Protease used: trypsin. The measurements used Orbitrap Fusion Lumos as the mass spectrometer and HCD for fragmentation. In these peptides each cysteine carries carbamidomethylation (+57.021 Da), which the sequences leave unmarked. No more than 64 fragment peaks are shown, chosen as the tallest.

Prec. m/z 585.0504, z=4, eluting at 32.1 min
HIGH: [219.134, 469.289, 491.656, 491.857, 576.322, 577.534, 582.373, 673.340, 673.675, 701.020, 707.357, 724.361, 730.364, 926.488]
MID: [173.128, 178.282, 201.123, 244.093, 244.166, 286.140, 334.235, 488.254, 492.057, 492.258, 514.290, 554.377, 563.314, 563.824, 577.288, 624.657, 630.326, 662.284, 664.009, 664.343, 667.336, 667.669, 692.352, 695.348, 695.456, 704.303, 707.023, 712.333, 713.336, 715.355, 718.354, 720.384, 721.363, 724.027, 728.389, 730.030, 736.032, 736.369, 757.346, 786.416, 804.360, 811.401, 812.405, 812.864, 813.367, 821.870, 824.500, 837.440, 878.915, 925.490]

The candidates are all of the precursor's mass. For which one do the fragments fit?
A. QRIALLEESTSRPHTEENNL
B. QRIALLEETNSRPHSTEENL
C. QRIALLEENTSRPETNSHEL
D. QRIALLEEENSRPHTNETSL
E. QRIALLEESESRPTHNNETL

The peptide is QRIALLEEENSRPHTNETSL (D).

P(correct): 99%
Assignments:
mz,ion
201.123,y2-18
219.134,y2
469.289,b4
554.377,a5
582.373,b5
630.326,b16^3
673.340,b17^3
673.675,b17^3 M+1
695.456,b6
707.023,b18^3
707.357,b18^3 M+1
720.384,b12^2
736.032,b19^3
757.346,y13^2
812.864,y14-18^2
813.367,y14-18^2 M+1
821.870,y14^2
824.500,b7
837.440,b14^2